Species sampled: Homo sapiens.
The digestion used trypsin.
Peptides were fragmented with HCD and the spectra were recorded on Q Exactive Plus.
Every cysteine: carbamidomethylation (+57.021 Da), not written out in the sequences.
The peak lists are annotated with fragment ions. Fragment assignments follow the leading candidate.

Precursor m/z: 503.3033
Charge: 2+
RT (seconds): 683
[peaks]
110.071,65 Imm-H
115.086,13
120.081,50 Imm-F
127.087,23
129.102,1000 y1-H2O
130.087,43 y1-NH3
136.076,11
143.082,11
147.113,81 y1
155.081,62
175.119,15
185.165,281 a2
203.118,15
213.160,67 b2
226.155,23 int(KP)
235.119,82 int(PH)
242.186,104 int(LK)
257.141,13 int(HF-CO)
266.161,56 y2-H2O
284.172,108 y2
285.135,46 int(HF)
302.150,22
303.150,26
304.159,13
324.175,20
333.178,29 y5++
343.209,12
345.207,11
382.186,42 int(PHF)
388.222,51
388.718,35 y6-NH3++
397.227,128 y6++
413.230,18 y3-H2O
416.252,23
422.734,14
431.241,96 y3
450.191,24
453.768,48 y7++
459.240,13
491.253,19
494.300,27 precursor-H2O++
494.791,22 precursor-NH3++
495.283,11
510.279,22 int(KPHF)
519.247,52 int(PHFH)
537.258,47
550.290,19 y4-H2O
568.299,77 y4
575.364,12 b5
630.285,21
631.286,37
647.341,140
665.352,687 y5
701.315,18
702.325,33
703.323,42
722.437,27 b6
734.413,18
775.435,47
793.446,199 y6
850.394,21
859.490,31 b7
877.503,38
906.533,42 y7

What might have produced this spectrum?
VLKPHFHK
Assignment confidence: almost certain

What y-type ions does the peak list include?
y1, y2, y3, y4, y5, y6 and y7.